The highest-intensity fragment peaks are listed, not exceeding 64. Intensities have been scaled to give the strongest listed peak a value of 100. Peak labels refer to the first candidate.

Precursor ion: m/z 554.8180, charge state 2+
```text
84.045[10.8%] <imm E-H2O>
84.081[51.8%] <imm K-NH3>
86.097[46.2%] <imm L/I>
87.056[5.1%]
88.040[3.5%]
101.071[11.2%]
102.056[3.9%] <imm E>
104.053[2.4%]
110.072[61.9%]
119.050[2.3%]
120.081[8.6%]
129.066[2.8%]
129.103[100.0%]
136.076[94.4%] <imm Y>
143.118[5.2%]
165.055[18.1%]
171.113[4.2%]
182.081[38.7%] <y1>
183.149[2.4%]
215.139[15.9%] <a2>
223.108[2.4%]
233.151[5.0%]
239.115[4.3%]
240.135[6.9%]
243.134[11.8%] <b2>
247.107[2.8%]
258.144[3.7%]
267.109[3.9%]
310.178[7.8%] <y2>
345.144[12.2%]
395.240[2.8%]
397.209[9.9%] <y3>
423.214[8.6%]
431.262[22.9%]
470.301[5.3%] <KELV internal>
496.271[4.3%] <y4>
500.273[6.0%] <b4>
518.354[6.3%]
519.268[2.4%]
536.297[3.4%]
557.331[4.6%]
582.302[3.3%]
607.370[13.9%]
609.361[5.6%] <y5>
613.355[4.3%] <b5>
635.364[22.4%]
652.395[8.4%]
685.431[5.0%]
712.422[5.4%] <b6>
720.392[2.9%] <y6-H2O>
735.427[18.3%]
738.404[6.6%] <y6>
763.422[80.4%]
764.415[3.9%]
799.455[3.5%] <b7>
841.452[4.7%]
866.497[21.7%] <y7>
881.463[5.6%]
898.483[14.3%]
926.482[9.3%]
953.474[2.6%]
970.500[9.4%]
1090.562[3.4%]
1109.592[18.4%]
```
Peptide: LEKELVSKY
Confidence in the match: very strong, 99%
Lower-ranked matches: none
Modifications: none
Precursor mass error: +3.5 ppm
Intensity explained: 40%
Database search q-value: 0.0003
Protein's organism: Homo sapiens
Precursor neutral mass: 1107.621 Da
Order taken from the database: L1-E2
Probably mixed in: HERIVQYY (2+), giving 267.109 -> b2, 345.144 -> y2, 536.297 -> b4, 635.364 -> b5, 763.422 -> b6, 841.452 -> y6, 926.482 -> b7, 970.500 -> y7

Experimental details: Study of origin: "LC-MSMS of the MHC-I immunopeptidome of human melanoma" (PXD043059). The analysed material came from Homo sapiens. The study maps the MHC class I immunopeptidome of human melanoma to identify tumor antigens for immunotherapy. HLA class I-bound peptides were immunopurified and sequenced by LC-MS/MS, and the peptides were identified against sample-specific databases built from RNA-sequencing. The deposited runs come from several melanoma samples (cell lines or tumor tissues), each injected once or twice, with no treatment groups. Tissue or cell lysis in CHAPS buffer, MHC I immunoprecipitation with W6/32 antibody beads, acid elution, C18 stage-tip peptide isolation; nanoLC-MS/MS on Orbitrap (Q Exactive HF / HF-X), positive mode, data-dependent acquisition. Experimental condition: extract: MHC class I immunoprecipitated peptides. Keep in mind that nobody digested this sample with a protease before measuring it.